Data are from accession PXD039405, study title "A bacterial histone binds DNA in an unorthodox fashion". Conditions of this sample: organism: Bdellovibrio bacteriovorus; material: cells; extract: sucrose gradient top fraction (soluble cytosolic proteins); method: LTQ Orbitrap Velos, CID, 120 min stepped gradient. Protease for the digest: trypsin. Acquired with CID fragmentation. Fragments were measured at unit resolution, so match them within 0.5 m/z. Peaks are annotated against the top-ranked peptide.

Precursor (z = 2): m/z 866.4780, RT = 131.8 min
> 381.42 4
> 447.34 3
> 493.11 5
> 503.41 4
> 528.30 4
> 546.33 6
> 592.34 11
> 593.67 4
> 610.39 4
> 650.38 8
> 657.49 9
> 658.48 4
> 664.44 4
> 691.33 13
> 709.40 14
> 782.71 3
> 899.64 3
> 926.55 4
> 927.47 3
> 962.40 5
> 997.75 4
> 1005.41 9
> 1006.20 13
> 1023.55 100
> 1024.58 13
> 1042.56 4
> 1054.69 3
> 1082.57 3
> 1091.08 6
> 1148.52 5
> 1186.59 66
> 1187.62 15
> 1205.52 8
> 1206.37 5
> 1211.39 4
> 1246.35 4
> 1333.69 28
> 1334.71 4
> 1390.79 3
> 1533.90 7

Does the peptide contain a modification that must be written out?
No, nothing to report.

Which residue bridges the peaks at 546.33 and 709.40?
Observed 163.07, residue mass 163.06, matched to tyrosine (Y).

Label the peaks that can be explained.
m/z 650.38: y(5)
m/z 926.55: y(7) +YI
m/z 1023.55: y(8) +P
m/z 1186.59: y(9) +Y
m/z 1333.69: y(10) +F
m/z 1533.90: y(12) +SL
m/z 546.33: b(5)
m/z 709.40: b(6) +Y
m/z 1082.57: b(9) +PYI
m/z 528.30: b(5)-H2O
m/z 691.33: b(6)-H2O
m/z 1054.69: a(9)
m/z 1024.58: y(8) isotope
m/z 1187.62: y(9) isotope
m/z 1334.71: y(10) isotope

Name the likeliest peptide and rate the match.
VVSLFYPYIFEVQK
How sure: 85%
Lower-ranked matches: IVSVFYPYIFEVQK (confidence 10%)
Different peptides fit this precursor.